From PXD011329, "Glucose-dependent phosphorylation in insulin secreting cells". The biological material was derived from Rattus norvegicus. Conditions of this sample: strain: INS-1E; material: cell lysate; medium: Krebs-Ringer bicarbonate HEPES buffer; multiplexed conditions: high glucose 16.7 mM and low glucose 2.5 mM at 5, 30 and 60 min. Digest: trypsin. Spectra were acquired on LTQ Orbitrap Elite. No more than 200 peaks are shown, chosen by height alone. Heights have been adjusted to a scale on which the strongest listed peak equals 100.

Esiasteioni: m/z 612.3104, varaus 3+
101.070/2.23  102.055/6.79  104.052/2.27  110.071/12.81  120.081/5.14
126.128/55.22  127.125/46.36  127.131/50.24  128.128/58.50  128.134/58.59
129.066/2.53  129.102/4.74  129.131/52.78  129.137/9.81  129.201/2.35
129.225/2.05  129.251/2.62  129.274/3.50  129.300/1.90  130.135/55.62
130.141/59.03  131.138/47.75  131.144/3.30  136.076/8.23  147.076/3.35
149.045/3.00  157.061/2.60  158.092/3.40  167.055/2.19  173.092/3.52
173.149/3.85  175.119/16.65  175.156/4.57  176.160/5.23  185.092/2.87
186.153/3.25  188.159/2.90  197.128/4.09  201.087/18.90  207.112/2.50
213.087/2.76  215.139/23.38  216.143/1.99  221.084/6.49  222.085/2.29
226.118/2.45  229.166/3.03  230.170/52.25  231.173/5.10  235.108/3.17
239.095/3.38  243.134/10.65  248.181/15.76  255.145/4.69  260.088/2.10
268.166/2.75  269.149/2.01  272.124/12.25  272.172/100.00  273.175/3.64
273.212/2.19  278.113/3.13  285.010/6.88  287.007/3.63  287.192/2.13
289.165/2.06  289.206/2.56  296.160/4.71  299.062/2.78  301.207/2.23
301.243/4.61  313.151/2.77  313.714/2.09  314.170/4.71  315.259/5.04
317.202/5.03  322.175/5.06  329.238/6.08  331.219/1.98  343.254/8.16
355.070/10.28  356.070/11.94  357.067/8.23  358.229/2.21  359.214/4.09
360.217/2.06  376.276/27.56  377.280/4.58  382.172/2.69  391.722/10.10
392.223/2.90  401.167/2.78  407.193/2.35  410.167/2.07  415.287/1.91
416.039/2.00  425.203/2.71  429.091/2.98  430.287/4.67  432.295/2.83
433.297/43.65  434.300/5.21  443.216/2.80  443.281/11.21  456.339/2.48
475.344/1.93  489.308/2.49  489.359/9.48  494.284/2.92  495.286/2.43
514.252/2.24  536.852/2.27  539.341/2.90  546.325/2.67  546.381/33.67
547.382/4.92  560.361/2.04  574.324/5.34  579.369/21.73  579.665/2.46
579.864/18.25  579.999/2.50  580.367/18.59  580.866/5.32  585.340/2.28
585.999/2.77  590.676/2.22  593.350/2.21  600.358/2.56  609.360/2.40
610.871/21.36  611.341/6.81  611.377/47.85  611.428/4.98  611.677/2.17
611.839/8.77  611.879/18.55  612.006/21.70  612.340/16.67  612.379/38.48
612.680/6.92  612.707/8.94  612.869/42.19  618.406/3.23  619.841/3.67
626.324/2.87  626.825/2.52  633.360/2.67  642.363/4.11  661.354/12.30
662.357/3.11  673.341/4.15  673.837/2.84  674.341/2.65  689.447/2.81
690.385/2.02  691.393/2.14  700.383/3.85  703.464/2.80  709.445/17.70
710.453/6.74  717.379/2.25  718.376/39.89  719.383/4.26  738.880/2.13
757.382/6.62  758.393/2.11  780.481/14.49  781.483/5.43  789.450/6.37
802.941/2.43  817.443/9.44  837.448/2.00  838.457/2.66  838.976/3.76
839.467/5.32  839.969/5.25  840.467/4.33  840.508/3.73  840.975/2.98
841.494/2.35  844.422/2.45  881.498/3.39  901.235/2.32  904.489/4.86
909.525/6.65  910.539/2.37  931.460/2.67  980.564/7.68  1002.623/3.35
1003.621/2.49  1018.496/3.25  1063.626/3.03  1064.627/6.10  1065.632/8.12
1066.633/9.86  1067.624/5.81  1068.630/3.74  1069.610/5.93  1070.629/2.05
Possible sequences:
* [TMT6plex]-VNMSGVSSSN[Deamidated]GVVDPR (very high, 98%)
Modifications: a TMT 6/10/11-plex tag on the N-terminus and deamidation on N10 | Elemental formula: C72[13C]4H128N21[15N]O28S | Observed mass: 1833.909 Da
Peak annotations: 272.17 -> y2; 130.14 -> reporter ion; 128.13 -> reporter ion; 128.13 -> reporter ion; 130.14 -> reporter ion; 126.13 -> reporter ion; 129.13 -> reporter ion; 230.17 -> intact tag; 127.13 -> reporter ion; 131.14 -> reporter ion; 127.13 -> reporter ion; 718.38 -> b5; 175.12 -> y1; 661.35 -> b4; 272.12 -> int. N[Deamidated]GV; 443.28 -> b2; 129.14 -> reporter ion; 817.44 -> b6; 757.38 -> y7; 789.45 -> a6; 329.24 -> b1; 574.32 -> b3; 231.17 -> intact tag 13C; 314.17 -> int. VVD; 255.15 -> y2-NH3; 301.24 -> a1; 719.38 -> b5 13C; 642.36 -> y6; 273.18 -> y2 13C; 158.09 -> y1-NH3; 131.14 -> reporter ion; 662.36 -> b4 13C; 633.36 -> a4; 546.33 -> a3; 844.42 -> y8; 585.34 -> y5; 104.05 -> Imm-M; 260.09 -> int. SN[Deamidated]G; 690.39 -> a5; 415.29 -> a2